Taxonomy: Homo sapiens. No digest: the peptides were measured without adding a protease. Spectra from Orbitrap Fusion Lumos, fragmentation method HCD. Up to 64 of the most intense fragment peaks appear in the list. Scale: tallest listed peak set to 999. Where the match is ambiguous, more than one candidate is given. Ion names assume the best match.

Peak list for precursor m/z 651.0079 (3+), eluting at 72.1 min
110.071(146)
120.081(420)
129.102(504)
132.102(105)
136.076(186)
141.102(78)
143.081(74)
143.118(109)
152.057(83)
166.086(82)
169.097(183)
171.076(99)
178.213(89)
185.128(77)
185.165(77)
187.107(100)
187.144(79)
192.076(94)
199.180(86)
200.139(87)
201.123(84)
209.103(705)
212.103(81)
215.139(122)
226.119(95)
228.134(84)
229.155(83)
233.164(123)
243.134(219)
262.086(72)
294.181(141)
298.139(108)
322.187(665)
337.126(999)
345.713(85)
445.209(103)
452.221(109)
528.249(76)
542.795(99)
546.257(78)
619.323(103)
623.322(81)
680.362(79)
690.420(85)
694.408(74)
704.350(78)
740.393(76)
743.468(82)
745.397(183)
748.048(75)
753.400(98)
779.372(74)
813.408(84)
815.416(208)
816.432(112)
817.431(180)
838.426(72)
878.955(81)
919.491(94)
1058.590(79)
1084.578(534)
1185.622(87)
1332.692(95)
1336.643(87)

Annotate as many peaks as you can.
imm(H) 110.071
imm(F) 120.081
y1 166.086
b2 209.103
y2 294.181
PAE internal 298.139
b3 322.187
PAEF internal 445.209
y10++ 542.795
PAEFT internal 546.257
b6 619.323
y6 680.362
y15++ 815.416
y10 1084.578
y11 1185.622
y12 1332.692

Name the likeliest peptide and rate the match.
AHLPAEFTPAVHASLDKF
Reliability: high, 99%

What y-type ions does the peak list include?
y1, y2, y6, y10, y11, y12 and y15.

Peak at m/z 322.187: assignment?
Identity of m/z 322.187: b3 - the first 3 residues (AHL), charge 1+.